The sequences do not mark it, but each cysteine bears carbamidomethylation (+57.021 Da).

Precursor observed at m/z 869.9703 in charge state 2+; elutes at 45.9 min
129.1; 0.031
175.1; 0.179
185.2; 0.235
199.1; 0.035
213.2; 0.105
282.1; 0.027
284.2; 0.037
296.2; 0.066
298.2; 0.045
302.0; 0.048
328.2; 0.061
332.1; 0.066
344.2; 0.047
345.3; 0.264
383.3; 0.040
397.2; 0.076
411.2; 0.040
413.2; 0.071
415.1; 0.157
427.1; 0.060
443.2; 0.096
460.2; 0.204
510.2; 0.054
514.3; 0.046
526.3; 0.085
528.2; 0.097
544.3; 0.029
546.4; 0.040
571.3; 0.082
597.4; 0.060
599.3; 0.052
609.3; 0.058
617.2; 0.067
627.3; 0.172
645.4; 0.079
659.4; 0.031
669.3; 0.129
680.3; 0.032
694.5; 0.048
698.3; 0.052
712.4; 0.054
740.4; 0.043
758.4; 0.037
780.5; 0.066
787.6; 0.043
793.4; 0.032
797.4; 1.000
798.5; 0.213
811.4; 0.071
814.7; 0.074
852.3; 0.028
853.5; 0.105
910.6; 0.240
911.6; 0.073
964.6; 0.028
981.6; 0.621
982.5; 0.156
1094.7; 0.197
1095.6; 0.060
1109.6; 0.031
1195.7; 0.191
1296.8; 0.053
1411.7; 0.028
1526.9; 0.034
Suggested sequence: VIDDTTIAIPERPGNK (very high)
Modified residues: none
Chemical formula: C75H127N21O26
Precursor error: -0.0 ppm
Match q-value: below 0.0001
Precursor neutral mass: 1737.926 Da
Order taken from the database: V1-I2, P10-E11, R12-K16
Matched peaks:
129.1; 0.031 [y(1)-H2O]
175.1; 0.179 [n/a]
185.2; 0.235 [a(2)]
199.1; 0.035 [n/a]
213.2; 0.105 [b(2)]
282.1; 0.027 [n/a]
284.2; 0.037 [n/a]
296.2; 0.066 [n/a]
298.2; 0.045 [n/a]
302.0; 0.048 [n/a]
328.2; 0.061 [b(3)]
332.1; 0.066 [n/a]
344.2; 0.047 [n/a]
345.3; 0.264 [n/a]
383.3; 0.040 [n/a]
397.2; 0.076 [y(4)-H2O]
411.2; 0.040 [n/a]
413.2; 0.071 [n/a]
415.1; 0.157 [y(4) or a(4)]
427.1; 0.060 [n/a]
443.2; 0.096 [b(4)]
460.2; 0.204 [n/a]
510.2; 0.054 [n/a]
514.3; 0.046 [n/a]
526.3; 0.085 [b(5)-H2O]
528.2; 0.097 [n/a]
544.3; 0.029 [b(5)]
546.4; 0.040 [n/a]
571.3; 0.082 [y(5)]
597.4; 0.060 [n/a]
599.3; 0.052 [n/a]
609.3; 0.058 [n/a]
617.2; 0.067 [a(6)]
627.3; 0.172 [b(6)-H2O]
645.4; 0.079 [b(6)]
659.4; 0.031 [n/a]
669.3; 0.129 [n/a]
680.3; 0.032 [n/a]
694.5; 0.048 [n/a]
698.3; 0.052 [n/a]
712.4; 0.054 [n/a]
740.4; 0.043 [b(7)-H2O]
758.4; 0.037 [b(7)]
780.5; 0.066 [y(7)-NH3]
787.6; 0.043 [n/a]
793.4; 0.032 [n/a]
797.4; 1.000 [y(7)]
798.5; 0.213 [y(7) iso1]
811.4; 0.071 [b(8)-H2O]
814.7; 0.074 [n/a]
852.3; 0.028 [n/a]
853.5; 0.105 [n/a]
910.6; 0.240 [y(8)]
911.6; 0.073 [y(8) iso1]
964.6; 0.028 [y(9)-NH3]
981.6; 0.621 [y(9)]
982.5; 0.156 [y(9) iso1]
1094.7; 0.197 [y(10)]
1095.6; 0.060 [y(10) iso1]
1109.6; 0.031 [n/a]
1195.7; 0.191 [y(11)]
1296.8; 0.053 [n/a]
1411.7; 0.028 [y(13)]
1526.9; 0.034 [y(14)]

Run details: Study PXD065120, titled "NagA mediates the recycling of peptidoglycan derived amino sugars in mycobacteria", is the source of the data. Organism: Mycolicibacterium smegmatis. Sample conditions: material: whole cells; medium: Middlebrook 7H9; time: mid-exponential phase (OD600 0.8); genotype: nagA deletion mutant. The protease here was trypsin. Run on Orbitrap Fusion. Expect fragment mass errors of up to 0.5 m/z.